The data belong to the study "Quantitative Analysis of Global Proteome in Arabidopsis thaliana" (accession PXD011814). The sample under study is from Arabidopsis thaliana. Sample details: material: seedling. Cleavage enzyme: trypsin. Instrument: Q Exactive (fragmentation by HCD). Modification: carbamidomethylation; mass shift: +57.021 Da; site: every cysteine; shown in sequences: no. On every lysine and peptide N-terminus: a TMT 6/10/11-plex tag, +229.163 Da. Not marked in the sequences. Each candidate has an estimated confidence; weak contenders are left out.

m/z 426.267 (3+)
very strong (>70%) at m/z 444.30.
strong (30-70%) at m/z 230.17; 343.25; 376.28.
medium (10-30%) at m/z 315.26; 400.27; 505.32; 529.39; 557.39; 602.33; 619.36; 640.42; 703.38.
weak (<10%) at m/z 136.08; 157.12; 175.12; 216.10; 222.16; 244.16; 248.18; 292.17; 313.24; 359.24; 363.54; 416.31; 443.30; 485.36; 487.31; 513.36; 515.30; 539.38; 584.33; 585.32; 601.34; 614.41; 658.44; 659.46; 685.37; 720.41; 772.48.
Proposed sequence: ITITNEK
Assignment confidence: 0.99
Molecular formula: C51[13C]8H103N11[15N]2O17; Calculated mass: 1275.7804 Da; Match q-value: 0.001; Measured neutral mass: 1275.779 Da; Stretches of unproven order: none
Labelled peaks:
444.30	b2
376.28	y1
230.17	tag ion
343.25	b1
557.39	b3
505.32	y2
602.33	y3-NH3
619.36	y3
529.39	a3
315.26	a1
703.38	y4-NH3
640.42	b4-H2O
487.31	y2-H2O
539.38	b3-H2O
658.44	b4
416.31	a2
216.10	int(TN)
720.41	y4
772.48	b5
244.16	y2-H2O^2